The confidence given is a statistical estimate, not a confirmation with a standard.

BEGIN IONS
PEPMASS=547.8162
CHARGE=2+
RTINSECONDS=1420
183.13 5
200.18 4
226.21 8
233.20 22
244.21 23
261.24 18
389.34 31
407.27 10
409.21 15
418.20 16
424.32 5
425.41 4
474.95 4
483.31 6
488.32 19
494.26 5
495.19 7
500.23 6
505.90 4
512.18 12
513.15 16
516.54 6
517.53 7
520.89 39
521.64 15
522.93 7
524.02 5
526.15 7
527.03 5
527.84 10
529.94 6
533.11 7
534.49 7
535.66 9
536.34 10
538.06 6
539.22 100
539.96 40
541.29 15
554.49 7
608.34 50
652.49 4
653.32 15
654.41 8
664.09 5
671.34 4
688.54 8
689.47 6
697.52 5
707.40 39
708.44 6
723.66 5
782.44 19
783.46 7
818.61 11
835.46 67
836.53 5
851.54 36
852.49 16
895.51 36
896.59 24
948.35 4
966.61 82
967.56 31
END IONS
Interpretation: KALEVFYPK
Probability correct: 0.99
Also possible: none close
Molecular formula: C54H83N11O13
Calculated mass: 1093.6172 Da
Precursor mass error: +0.6 ppm
Explained intensity: 48%
Residues whose order the peaks leave open: P8-K9
Ion assignments:
| m/z | ion |
|---|---|
| 183.13 | b2-NH3 |
| 200.18 | b2 |
| 226.21 | y2-H2O |
| 244.21 | y2 |
| 389.34 | y3-H2O |
| 407.27 | y3 |
| 424.32 | b4-H2O |
| 536.34 | y4-H2O |
| 539.22 | precursor-H2O^2 |
| 541.29 | b5 |
| 653.32 | y5 |
| 654.41 | y5 iso1 |
| 671.34 | b6-NH3 |
| 688.54 | b6 |
| 782.44 | y6 |
| 783.46 | y6 iso1 |
| 851.54 | b7 |
| 852.49 | b7 iso1 |
| 895.51 | y7 |
| 896.59 | y7 iso1 |
| 966.61 | y8 |
| 967.56 | y8 iso1 |

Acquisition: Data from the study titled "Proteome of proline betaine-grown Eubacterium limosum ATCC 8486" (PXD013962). The analysed material came from Eubacterium limosum. Sample conditions: strain: ATCC 8486; material: cells; medium: defined medium with 50 mM proline betaine; treatment: growth substrate proline betaine. Digested with trypsin. MS instrument: Orbitrap Fusion. Fragments were measured at unit resolution, so match them within 0.5 m/z.